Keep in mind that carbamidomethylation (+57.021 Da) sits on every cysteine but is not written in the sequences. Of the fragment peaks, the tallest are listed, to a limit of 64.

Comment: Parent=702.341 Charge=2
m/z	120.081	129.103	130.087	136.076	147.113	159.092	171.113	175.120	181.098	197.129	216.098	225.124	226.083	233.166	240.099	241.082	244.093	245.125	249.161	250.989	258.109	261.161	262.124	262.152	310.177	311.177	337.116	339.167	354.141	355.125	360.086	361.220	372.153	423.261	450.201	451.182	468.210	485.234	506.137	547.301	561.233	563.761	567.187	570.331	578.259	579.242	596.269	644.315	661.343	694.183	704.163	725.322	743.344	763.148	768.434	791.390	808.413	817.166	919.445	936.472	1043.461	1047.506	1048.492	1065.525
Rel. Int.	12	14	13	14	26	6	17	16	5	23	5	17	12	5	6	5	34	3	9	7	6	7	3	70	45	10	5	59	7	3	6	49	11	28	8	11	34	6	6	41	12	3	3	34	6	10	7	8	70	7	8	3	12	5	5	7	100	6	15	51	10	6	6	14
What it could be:
#1 [-17.0265]-QLNEQFNWVSR - confident
Calculated monoisotopic mass: 1402.6630 Da; Matched intensity: 70%; Bonds covered: 9 of 10; Neutral mass: 1402.667 Da
Ions assigned: 120.081 [immonium F], 159.092 [immonium W], 175.120 [y1], 197.129 [a2], 216.098 [int(NE-CO)], 225.124 [b2], 226.083 [int(NE-H2O)], 240.099 [int(EQ-H2O)], 244.093 [int(NE)], 245.125 [y2-NH3], 258.109 [int(EQ)], 262.152 [y2], 339.167 [b3], 354.141 [int(NEQ-H2O)], 361.220 [y3], 372.153 [int(NEQ)], 450.201 [b4-H2O], 451.182 [b4-NH3], 468.210 [b4], 485.234 [int(LNEQ)], 547.301 [y4], 578.259 [b5-H2O], 579.242 [b5-NH3], 596.269 [b5], 644.315 [y5-NH3], 661.343 [y5], 725.322 [b6-H2O], 743.344 [b6], 791.390 [y6-NH3], 808.413 [y6], 919.445 [y7-NH3], 936.472 [y7], 1043.461 [b8], 1047.506 [y8-H2O], 1048.492 [y8-NH3]

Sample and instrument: This one is from Homo sapiens. The technique used to fragment the peptides was HCD.